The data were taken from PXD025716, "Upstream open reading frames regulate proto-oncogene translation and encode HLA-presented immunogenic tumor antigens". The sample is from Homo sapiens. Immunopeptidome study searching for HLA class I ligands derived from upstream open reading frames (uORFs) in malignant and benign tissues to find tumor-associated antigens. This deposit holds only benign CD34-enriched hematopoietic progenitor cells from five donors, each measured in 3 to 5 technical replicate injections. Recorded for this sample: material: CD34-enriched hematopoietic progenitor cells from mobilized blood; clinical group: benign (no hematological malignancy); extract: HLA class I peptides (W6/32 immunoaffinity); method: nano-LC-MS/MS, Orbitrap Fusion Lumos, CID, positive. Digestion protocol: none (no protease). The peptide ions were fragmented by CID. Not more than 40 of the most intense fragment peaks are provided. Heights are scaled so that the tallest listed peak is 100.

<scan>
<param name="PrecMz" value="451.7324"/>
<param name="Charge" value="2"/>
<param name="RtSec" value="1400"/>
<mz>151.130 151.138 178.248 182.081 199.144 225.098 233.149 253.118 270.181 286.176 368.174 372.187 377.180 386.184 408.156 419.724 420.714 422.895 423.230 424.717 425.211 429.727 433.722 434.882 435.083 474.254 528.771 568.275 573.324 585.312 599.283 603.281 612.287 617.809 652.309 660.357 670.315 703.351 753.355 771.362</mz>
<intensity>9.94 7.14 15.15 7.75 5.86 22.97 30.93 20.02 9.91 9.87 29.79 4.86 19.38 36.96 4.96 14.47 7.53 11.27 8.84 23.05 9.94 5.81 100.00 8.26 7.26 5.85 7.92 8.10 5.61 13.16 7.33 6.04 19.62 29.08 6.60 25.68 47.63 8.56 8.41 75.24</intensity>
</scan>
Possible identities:
- SHSVSTATL (confidence 99%)
Modifications: none | Chemical formula: C37H63N11O15 | Monoisotopic mass: 901.4505 Da | Error: -0.3 ppm | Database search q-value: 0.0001 | Neutral mass: 901.450 Da | Stretches of unproven order: S1-H2, S3-T6
Peak identities: {"b(2)": 225.098, "y(2)": 233.149, "y(3)-H2O": 286.176, "b(8)-H2O++": 377.180, "b(8)++": 386.184, "y(5)-H2O": 474.254, "y(6)-H2O": 573.324, "b(6)": 599.283, "b(7)-H2O": 652.309, "y(7)-H2O": 660.357, "b(7)": 670.315, "b(8)-H2O": 753.355, "b(8)": 771.362}